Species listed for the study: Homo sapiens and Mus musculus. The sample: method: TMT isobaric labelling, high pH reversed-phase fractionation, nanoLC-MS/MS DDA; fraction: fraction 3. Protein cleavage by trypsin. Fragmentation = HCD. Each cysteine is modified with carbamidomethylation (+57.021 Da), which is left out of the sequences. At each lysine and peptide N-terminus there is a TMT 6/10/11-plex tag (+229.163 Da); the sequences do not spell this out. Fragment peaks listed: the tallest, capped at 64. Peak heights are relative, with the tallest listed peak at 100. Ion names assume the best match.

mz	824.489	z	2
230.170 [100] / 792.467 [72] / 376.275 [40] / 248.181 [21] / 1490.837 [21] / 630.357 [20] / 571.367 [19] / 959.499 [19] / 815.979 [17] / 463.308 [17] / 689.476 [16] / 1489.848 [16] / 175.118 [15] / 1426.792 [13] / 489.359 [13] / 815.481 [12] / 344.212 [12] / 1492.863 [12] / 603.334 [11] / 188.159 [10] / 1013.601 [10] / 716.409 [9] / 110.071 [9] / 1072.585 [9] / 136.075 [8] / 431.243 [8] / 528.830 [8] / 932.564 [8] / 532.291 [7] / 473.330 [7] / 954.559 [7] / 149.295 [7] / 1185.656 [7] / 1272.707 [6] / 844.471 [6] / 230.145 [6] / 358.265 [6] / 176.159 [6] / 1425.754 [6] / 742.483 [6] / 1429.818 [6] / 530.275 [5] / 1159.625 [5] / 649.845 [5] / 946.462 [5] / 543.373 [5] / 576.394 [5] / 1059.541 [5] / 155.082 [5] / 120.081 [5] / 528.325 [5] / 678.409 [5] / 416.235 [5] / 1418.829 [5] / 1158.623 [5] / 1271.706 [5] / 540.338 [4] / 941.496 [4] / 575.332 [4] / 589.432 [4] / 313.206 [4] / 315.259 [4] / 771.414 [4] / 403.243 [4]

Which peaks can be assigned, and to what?
376.275 = y(1) | 463.308 = y(2) | 576.394 = y(3) | 689.476 = y(4) | 932.564 = y(6) | 603.334 = b(3) | 716.409 = b(4) | 844.471 = b(5) | 959.499 = b(6) | 1072.585 = b(7) | 1185.656 = b(8) | 1272.707 = b(9) | 358.265 = y(1)-H2O | 941.496 = b(6)-H2O | 315.259 = a(1) | 575.332 = a(3) | 815.481 = precursor-H2O++ | 815.979 = precursor-NH3++ | 230.170 = intact tag

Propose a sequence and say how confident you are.
IMELQDILSK
Probability: 0.99

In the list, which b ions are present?
b3, b4, b5, b6, b7, b8 and b9.

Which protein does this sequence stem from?
Protein kinase C-binding protein NELL2 (Nell2, Q61220, Mus musculus), residues 244 to 253.

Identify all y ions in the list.
y1, y2, y3, y4 and y6.

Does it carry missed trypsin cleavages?
No site was missed.